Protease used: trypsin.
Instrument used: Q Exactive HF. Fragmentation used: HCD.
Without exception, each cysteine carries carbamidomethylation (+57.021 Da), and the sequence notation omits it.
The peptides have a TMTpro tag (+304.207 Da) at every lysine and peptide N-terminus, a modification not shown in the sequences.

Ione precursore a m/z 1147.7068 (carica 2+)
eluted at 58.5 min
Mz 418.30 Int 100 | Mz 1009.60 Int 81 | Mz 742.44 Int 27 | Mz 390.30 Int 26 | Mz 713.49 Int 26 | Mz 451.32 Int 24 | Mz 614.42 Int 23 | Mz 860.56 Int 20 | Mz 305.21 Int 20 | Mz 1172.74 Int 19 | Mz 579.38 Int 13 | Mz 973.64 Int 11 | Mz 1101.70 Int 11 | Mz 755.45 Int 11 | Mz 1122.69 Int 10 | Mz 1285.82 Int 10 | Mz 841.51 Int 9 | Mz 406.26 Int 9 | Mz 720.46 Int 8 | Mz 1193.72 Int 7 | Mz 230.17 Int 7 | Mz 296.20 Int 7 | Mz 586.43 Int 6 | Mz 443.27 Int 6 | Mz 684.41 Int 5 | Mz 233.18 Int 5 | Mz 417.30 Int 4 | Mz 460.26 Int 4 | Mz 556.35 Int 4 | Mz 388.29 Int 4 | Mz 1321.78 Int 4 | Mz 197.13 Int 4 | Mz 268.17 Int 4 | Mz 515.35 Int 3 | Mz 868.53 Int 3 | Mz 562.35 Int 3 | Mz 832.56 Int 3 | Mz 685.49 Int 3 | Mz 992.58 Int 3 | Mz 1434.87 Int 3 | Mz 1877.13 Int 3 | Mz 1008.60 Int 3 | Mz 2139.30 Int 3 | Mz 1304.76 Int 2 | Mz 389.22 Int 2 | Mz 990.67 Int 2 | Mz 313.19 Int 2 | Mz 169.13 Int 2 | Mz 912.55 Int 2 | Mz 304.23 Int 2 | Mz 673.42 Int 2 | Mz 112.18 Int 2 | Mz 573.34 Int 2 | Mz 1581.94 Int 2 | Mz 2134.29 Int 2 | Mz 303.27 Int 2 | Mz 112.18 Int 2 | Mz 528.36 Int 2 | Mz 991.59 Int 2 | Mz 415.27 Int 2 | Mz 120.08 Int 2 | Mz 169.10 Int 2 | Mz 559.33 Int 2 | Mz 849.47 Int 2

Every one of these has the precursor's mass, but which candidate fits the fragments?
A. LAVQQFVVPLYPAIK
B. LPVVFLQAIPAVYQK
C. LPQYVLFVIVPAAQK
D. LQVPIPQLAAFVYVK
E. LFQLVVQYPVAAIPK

Choice B, LPVVFLQAIPAVYQK.

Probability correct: 0.90
Fragment annotation: 120.08 is F immonium | 169.10 is internal PA | 169.13 is internal PV-CO | 197.13 is internal PV | 268.17 is internal PAV | 296.20 is internal PVV | 305.21 is cleaved tag | 313.19 is internal LQA | 389.22 is internal FLQ | 390.30 is a1 | 418.30 is b1 | 443.27 is internal PVVF | 451.32 is y1 | 460.26 is internal FLQA | 515.35 is b2 | 556.35 is internal PVVFL | 562.35 is y2-NH3 | 579.38 is y2 | 586.43 is a3 | 614.42 is b3 | 684.41 is internal PVVFLQ | 685.49 is a4 | 713.49 is b4 | 742.44 is y3 | 832.56 is a5 | 841.51 is y4 | 860.56 is b5 | 912.55 is y5 | 973.64 is b6 | 992.58 is y6-NH3 | 1009.60 is y6 | 1101.70 is b7 | 1122.69 is y7 | 1172.74 is b8 | 1193.72 is y8 | 1285.82 is b9 | 1304.76 is y9-NH3 | 1321.78 is y9 | 1434.87 is y10 | 1581.94 is y11 | 1877.13 is y14